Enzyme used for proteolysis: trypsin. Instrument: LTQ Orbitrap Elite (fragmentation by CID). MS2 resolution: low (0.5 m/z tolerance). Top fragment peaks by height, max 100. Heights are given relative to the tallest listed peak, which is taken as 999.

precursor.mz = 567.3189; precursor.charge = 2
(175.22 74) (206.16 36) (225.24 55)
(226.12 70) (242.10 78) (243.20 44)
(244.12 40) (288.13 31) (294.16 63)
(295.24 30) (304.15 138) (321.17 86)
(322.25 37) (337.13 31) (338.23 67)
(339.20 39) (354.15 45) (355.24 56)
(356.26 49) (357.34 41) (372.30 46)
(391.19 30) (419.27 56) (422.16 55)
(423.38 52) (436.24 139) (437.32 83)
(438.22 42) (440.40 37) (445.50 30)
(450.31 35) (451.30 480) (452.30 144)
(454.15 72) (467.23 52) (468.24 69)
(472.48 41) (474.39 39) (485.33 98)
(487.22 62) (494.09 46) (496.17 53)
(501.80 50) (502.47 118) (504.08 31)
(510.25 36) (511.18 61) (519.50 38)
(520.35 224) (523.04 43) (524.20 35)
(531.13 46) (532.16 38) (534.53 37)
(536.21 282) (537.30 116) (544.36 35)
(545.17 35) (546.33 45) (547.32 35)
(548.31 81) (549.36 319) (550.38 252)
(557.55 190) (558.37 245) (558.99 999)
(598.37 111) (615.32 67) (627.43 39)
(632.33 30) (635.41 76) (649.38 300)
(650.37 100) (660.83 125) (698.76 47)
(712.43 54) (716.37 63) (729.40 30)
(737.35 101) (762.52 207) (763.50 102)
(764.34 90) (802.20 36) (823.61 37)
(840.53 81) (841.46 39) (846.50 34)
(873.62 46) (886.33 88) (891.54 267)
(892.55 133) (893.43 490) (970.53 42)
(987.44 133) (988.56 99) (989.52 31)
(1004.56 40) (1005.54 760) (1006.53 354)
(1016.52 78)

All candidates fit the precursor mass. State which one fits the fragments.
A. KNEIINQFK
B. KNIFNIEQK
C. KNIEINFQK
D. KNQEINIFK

Result: A, KNEIINQFK. Number of matched b and y ions: 16 for A, 6 for B, 12 for C and 8 for D.

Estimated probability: 99%
Ions assigned: b2-H2O = 225.24, b2-NH3 = 226.12, y2 = 294.16, b3-H2O = 354.15, b3-NH3 = 355.24, b3 = 372.30, y3 = 422.16, b4-H2O = 467.23, b4-NH3 = 468.24, b4 = 485.33, y4 = 536.21, y4 13C = 537.30, parent-H2O 2+ = 558.37, b5 = 598.37, y5-NH3 = 632.33, y5 = 649.38, y5 13C = 650.37, b6 = 712.43, y6 = 762.52, y6 13C = 763.50, b7 = 840.53, b7 13C = 841.46, y7 = 891.54, y7 13C = 892.55, b8-NH3 = 970.53, b8 = 987.44, y8 = 1005.54, y8 13C = 1006.53